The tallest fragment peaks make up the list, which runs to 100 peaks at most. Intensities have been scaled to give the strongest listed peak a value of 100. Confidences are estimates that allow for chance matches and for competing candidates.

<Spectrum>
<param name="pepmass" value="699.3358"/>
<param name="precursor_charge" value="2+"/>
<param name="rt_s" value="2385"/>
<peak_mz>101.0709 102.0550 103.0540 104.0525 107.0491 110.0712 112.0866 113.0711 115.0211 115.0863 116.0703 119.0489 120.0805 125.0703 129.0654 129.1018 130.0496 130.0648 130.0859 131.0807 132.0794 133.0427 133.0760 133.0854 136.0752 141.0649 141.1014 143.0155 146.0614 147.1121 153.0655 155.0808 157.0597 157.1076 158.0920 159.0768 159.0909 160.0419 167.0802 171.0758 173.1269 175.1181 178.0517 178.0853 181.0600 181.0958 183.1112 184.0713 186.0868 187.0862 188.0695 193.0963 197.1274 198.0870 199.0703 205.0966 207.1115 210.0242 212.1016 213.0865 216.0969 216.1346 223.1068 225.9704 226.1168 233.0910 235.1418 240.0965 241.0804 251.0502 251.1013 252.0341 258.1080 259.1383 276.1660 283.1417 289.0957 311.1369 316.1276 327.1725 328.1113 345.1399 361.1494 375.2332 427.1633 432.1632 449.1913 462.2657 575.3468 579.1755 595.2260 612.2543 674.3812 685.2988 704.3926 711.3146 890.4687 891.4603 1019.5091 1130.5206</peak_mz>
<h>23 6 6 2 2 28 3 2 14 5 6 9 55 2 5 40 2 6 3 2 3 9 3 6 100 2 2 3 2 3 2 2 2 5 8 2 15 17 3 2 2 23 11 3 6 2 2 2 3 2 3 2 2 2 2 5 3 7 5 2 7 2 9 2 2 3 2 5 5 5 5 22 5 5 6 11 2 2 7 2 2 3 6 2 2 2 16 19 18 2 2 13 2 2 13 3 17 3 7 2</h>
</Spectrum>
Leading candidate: YSQEWEISVTR (confident)
Molecular formula: C62H92N16O21
Theoretical neutral mass: 1396.6623 Da
Precursor mass error: -3.8 ppm
Explained intensity: 40%
Backbone bonds with an ion: 9 of 10
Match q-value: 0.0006
Residues whose order the peaks leave open: Y1-S2
Peak identities: Y immonium at 136.0752 | y1 at 175.1181 | Q immonium at 101.0709 | y4 at 462.2657 | y5 at 575.3468 | y7 at 890.4687 | W immonium at 159.0909 | y6 at 704.3926 | a2 at 223.1068 | y1-NH3 at 158.0920 | y8 at 1019.5091 | y2 at 276.1660 | b3-H2O at 361.1494 | E immonium at 102.0550 | b2 at 251.1013 | y2-NH3 at 259.1383 | y1-H2O at 157.1076 | R-NH3 immonium at 112.0866 | int. SQE at 345.1399 | b2-H2O at 233.0910 | y3 at 375.2332

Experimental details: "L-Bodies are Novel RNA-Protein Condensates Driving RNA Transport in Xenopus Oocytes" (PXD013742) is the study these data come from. The sample material stems from Xenopus laevis. Experimental condition: material: oocyte lysate, cross-linked, size-exclusion void-volume fractions; time: stage II oocyte. Peptides were produced with trypsin as the protease. The mass spectrometer used for acquisition was Q Exactive.